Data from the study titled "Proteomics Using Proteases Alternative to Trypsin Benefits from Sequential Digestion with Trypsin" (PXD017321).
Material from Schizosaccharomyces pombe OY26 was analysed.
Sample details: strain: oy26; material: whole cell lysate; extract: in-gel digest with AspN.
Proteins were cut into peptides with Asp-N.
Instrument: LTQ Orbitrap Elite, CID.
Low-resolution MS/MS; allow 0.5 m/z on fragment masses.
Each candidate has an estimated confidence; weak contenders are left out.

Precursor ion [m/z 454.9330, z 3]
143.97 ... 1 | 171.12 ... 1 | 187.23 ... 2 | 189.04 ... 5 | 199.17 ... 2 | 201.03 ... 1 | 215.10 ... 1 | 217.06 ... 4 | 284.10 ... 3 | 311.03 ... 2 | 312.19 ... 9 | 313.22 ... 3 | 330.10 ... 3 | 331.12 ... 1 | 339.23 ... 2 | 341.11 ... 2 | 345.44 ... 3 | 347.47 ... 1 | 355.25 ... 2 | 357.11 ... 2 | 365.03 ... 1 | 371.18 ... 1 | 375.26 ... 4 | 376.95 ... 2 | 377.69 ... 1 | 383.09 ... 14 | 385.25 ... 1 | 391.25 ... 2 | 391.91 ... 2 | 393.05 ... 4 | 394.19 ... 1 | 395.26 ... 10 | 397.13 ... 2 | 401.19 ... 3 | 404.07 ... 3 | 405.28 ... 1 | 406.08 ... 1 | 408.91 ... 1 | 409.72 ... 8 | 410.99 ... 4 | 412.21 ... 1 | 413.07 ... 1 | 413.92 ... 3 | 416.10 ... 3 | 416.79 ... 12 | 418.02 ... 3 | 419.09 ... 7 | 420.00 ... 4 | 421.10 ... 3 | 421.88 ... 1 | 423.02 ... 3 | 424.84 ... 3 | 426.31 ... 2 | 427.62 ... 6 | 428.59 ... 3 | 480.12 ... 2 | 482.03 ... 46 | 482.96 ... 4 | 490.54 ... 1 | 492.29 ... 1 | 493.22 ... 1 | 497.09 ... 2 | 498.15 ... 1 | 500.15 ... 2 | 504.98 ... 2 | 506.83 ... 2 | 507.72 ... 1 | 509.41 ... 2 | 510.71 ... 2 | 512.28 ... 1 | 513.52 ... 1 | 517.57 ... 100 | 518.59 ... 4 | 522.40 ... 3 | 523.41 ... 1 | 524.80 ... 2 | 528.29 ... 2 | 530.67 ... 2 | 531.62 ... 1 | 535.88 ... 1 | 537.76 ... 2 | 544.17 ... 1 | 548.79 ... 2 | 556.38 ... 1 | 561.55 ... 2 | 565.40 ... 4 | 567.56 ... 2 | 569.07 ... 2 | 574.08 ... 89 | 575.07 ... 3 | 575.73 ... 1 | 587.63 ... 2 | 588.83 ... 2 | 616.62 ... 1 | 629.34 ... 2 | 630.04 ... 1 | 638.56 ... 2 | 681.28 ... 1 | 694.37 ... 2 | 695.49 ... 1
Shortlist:
1. DTLAGVRKFSLR - almost certain, 99%
Modified residues: none
Elemental formula: C60H103N19O17
Precursor error: -0.6 ppm
Matched intensity: 60%
Source protein: DNA-directed RNA polymerase II subunit rpb1 (rpb1, P36594)
Position in protein: 532-543
Observed mass: 1361.777 Da
Interpreted peaks: 189.04 [a2], 217.06 [b2], 312.19 [b3-H2O], 330.10 [b3], 375.26 [y3], 383.09 [y10³⁺ or b4-H2O], 401.19 [b4], 416.79 [y11³⁺], 482.03 [y8²⁺], 517.57 [y9²⁺], 522.40 [y4], 523.41 [y4 M+1], 574.08 [y10²⁺]